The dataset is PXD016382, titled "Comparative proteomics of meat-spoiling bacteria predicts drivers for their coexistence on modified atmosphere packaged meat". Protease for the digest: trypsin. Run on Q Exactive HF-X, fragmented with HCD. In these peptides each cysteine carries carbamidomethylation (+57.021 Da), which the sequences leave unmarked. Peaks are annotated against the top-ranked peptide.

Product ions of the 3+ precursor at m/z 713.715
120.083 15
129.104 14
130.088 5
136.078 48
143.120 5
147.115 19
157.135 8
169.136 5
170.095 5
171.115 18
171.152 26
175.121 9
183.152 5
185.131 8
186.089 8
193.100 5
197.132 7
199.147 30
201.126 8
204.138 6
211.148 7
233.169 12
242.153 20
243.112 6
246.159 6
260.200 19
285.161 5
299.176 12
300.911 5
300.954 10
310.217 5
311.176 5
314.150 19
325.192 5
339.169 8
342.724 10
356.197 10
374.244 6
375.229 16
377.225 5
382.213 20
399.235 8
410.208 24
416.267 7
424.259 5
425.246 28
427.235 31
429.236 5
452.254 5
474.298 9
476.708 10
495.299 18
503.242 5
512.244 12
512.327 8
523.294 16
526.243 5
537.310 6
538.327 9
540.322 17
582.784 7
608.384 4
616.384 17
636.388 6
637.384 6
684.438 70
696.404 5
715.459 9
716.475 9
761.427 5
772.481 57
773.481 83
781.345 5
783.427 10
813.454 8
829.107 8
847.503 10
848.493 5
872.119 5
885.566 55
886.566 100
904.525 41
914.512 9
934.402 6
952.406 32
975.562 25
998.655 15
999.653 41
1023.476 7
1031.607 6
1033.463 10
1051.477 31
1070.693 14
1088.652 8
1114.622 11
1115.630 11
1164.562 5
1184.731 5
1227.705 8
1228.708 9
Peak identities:
y(1)	147.115
y(2)	260.200
y(3)	375.229
y(4)	474.298
y(6)	684.438
y(6)²⁺	342.724
y(7)	847.503
y(7)²⁺	424.259
y(8)	904.525
y(9)	975.562
y(10)	1088.652
b(3)	242.153
b(8)	781.345
b(10)	952.406
b(11)	1051.477
b(12)	1164.562
y(1)-H2O	129.104
y(1)-NH3	130.088
y(12)-NH3	1227.705
b(10)-H2O	934.402
b(11)-H2O	1033.463
a(11)	1023.476
int PLV	310.217
int PLVD	425.246
int PLVDI	538.327
Imm-Y	136.078
y(12)-NH3+i	1228.708
Peptide: AGLEASLDNGVLAGYPLVDIK + an aluminium ion in place of three protons (+23.958 Da) (site open) (strong, 90%)
From protein: Elongation factor G (fusA, A0AAW9K0S9)
Protein positions: 543-563
Organism: Carnobacterium maltaromaticum
Precursor neutral mass: 2138.123 Da